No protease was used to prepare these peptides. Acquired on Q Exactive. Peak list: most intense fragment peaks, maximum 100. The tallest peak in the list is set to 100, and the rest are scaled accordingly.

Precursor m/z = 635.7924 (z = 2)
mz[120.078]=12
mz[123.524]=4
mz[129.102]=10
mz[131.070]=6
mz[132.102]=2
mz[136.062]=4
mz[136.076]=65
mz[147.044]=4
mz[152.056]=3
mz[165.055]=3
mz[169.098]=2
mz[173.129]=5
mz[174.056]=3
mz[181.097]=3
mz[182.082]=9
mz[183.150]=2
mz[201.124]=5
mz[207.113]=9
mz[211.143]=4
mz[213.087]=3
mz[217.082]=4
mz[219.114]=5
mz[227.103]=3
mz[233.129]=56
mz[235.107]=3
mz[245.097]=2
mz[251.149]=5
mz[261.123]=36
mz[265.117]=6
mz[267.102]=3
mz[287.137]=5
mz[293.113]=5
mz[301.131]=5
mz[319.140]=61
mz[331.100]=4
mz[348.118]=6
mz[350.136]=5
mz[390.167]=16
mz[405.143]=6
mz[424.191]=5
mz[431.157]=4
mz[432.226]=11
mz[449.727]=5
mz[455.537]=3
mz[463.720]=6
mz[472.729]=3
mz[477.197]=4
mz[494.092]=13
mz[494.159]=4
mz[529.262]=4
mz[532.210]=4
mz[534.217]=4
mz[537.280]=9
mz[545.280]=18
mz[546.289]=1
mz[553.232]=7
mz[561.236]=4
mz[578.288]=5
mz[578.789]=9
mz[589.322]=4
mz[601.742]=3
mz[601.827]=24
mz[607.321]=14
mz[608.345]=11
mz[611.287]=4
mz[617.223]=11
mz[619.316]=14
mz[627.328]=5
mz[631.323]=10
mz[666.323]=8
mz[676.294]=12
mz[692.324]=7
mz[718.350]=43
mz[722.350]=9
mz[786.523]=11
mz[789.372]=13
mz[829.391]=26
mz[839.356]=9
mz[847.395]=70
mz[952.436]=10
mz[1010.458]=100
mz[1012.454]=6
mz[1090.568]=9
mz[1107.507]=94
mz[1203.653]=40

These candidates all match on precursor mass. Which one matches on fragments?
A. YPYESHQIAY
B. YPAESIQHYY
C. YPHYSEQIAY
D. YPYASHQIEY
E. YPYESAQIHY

E - YPYESAQIHY.

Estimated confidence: firm, 99%
Fragment matches: 136.076 immonium Y, 182.082 y1, 217.082 int ES, 233.129 a2, 251.149 int IH, 261.123 b2, 265.117 int YE-CO, 287.137 int SAQ, 293.113 int YE, 301.131 y2-H2O, 319.140 y2, 390.167 int PYE, 424.191 b3, 432.226 y3, 477.197 int PYES, 553.232 b4, 631.323 y5, 676.294 int PYESAQ, 718.350 y6, 829.391 y7-H2O, 839.356 b7, 847.395 y7, 952.436 b8, 1010.458 y8, 1107.507 y9